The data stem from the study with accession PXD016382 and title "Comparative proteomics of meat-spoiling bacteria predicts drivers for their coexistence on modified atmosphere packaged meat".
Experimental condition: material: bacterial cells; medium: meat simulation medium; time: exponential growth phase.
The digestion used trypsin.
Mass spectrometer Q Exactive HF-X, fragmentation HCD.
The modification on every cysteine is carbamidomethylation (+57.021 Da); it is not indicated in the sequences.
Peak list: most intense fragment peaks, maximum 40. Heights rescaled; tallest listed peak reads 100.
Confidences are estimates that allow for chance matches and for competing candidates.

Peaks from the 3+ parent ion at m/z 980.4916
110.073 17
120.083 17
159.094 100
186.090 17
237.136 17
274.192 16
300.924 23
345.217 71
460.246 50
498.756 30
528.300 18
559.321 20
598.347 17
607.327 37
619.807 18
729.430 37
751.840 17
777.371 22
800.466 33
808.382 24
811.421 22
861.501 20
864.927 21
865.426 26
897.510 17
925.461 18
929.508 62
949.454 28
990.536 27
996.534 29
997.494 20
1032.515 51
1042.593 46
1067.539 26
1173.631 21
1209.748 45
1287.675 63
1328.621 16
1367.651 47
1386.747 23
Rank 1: HVEAGIGFNAANGEWVNMIEAGIVDPTK (confidence 0.90)
Elemental formula: C130H199N35O41S | Monoisotopic mass: 2938.4283 Da | Error: +8.4 ppm | Share of listed intensity explained: 68% | Protein's organism: Carnobacterium maltaromaticum | Order not fixed by the main ion series: H1-V2, E3-I6, G7-F8, N12-G13, G22-I23, P26-K28
Interpreted peaks:
immonium H	110.07
immonium F	120.08
immonium W	159.09
int(NA)	186.09
b2	237.14
y3	345.22
y4	460.25
b10++	498.76
y5	559.32
b6	607.33
b13++	619.81
y7	729.43
b15++	777.37
y8	800.47
b8	811.42
b9	925.46
y9	929.51
b18++	949.45
y10	1042.59
b11	1067.54
y11	1173.63
y12	1287.68
b14	1367.65
y13	1386.75